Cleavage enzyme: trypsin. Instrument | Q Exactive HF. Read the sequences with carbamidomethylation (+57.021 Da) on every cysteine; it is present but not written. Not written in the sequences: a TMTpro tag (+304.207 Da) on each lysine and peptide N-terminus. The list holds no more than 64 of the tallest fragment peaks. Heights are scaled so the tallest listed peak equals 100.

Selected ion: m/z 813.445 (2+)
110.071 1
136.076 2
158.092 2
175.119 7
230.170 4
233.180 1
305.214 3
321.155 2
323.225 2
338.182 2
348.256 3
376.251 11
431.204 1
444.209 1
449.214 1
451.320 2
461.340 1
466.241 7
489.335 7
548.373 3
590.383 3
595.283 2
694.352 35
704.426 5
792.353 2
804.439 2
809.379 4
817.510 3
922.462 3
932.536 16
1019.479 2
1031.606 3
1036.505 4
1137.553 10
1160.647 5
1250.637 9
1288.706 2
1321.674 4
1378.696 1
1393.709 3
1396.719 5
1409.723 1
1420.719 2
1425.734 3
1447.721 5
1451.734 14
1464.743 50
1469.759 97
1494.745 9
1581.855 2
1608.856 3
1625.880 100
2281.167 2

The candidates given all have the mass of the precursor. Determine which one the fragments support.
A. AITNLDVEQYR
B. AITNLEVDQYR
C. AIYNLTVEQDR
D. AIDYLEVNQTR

Choose A, AITNLDVEQYR. b and y ions with a match: 19 for A, 15 for B, 5 for C and 5 for D.

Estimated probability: 99%
Peak annotations:
imm. Y	136.076
y1-NH3	158.092
y1	175.119
whole tag	305.214
y2-NH3	321.155
y2	338.182
a1	348.256
b1	376.251
int(TNLD)	444.209
y3-NH3	449.214
a2	461.340
y3	466.241
b2	489.335
b3	590.383
y4	595.283
y5	694.352
b4	704.426
y6-NH3	792.353
precursor-H2O²⁺	804.439
y6	809.379
b5	817.510
y7	922.462
b6	932.536
y8-NH3	1019.479
b7	1031.606
y8	1036.505
y9	1137.553
b8	1160.647
y10	1250.637
b9	1288.706
precursor	1625.880